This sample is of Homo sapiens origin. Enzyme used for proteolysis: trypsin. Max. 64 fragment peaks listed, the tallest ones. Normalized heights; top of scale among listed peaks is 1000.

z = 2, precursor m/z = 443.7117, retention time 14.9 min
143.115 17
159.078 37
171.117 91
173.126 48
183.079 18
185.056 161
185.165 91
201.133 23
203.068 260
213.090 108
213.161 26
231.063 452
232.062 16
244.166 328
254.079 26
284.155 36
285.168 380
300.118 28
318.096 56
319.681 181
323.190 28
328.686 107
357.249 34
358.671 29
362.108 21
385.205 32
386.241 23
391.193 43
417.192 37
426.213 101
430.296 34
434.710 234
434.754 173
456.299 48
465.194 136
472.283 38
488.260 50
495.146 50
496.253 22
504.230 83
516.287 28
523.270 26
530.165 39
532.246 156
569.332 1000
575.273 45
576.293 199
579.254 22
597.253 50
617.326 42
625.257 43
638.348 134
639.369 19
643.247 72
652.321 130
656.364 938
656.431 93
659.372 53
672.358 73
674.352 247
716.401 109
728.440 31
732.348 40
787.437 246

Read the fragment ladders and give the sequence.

A precursor at m/z 443.7117 with charge 2+ means a neutral mass of 885.409 Da.

y ladder (C-terminus first), start = water + proton (19.018):
y2 244.166: +225.148 = a gap that fits K + P (order open)
y3 357.249: +113.083 = L/I
y4 472.283: +115.034 = D
y5 569.332: +97.049 = P
y6 656.364: +87.032 = S
MH+ - last y ion: 230.05 = a gap consistent with D + D

b ladder, read from the N-terminal end, beginning with a proton (1.007):
b2 231.063: +230.056 = a gap consistent with D + D
b3 318.096: +87.033 = S
b5 530.165: +212.069 = a gap that fits D + P (order open)
b6 643.247: +113.082 = L/I
From the end of the b ladder to the whole peptide (MH+, less water): 225.16 = a gap that fits K + P (order open)

Putting the steps together: {230.056}SPDL{225.148}. This is not a full sequence. Mass does not tell L from I, so L stands for either.

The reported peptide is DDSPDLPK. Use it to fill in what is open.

DD weighs 230.054, for the gap of 230.056.
PK weighs 225.148, for the gap of 225.148.
Calculated mass 885.408 Da; observed 885.409 Da.

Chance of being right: 95%
Identified fragments: 244.166: y2, 357.249: y3, 472.283: y4, 569.332: y5, 285.168: y5²⁺, 656.364: y6, 328.686: y6²⁺, 231.063: b2, 318.096: b3, 530.165: b5, 643.247: b6, 638.348: y6-H2O, 319.681: y6-H2O²⁺, 625.257: b6-H2O, 203.068: a2, 434.710: p-H2O²⁺, 300.118: int. DSP